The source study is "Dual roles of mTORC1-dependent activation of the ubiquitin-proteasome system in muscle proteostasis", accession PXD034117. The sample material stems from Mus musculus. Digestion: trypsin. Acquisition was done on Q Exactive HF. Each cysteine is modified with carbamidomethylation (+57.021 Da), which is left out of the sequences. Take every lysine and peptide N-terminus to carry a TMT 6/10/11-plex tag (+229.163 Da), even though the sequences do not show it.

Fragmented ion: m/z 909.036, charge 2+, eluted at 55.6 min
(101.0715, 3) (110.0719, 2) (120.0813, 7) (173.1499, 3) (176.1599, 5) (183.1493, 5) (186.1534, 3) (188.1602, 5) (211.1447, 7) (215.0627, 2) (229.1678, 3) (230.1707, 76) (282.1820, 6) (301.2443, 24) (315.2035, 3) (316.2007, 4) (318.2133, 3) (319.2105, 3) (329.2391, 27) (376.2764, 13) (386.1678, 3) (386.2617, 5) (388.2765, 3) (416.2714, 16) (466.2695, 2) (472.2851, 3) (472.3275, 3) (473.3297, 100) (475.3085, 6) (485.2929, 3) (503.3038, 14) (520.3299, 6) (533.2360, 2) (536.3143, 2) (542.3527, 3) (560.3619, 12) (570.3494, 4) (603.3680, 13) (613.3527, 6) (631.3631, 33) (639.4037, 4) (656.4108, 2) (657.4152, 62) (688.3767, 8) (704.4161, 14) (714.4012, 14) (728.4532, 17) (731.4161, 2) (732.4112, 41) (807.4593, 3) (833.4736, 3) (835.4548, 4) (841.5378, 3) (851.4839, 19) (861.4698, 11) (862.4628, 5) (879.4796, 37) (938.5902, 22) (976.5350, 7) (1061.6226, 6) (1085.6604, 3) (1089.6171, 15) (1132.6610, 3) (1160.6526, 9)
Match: VSSQTFPLAPSPK (confidence 99%)
Molecular formula: C78[13C]8H139N17[15N]2O23
Intensity explained: 88%
Bond coverage: 12 of 12
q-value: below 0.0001
Labelled peaks:
(101.0715, 3)(imm. Q) (110.0719, 2)(n/a) (120.0813, 7)(imm. F) (173.1499, 3)(n/a) (176.1599, 5)(n/a) (183.1493, 5)(int(PL-CO)) (186.1534, 3)(n/a) (188.1602, 5)(n/a) (211.1447, 7)(int(PL)) (215.0627, 2)(n/a) (229.1678, 3)(n/a) (230.1707, 76)(intact tag) (282.1820, 6)(int(PLA)) (301.2443, 24)(a1) (315.2035, 3)(n/a) (316.2007, 4)(n/a) (318.2133, 3)(n/a) (319.2105, 3)(n/a) (329.2391, 27)(b1) (376.2764, 13)(y1) (386.1678, 3)(n/a) (386.2617, 5)(n/a) (388.2765, 3)(a2) (416.2714, 16)(b2) (466.2695, 2)(int(PLAPS)) (472.2851, 3)(n/a) (472.3275, 3)(n/a) (473.3297, 100)(y2) (475.3085, 6)(a3) (485.2929, 3)(b3-H2O) (503.3038, 14)(b3) (520.3299, 6)(n/a) (533.2360, 2)(n/a) (536.3143, 2)(n/a) (542.3527, 3)(y3-H2O) (560.3619, 12)(y3) (570.3494, 4)(n/a) (603.3680, 13)(a4) (613.3527, 6)(b4-H2O) (631.3631, 33)(b4) (639.4037, 4)(y4-H2O) (656.4108, 2)(n/a) (657.4152, 62)(y4) (688.3767, 8)(n/a) (704.4161, 14)(a5) (714.4012, 14)(b5-H2O) (728.4532, 17)(y5) (731.4161, 2)(n/a) (732.4112, 41)(b5) (807.4593, 3)(n/a) (833.4736, 3)(n/a) (835.4548, 4)(n/a) (841.5378, 3)(y6) (851.4839, 19)(a6) (861.4698, 11)(b6-H2O) (862.4628, 5)(n/a) (879.4796, 37)(b6) (938.5902, 22)(y7) (976.5350, 7)(b7) (1061.6226, 6)(a8) (1085.6604, 3)(y8) (1089.6171, 15)(b8) (1132.6610, 3)(a9) (1160.6526, 9)(b9)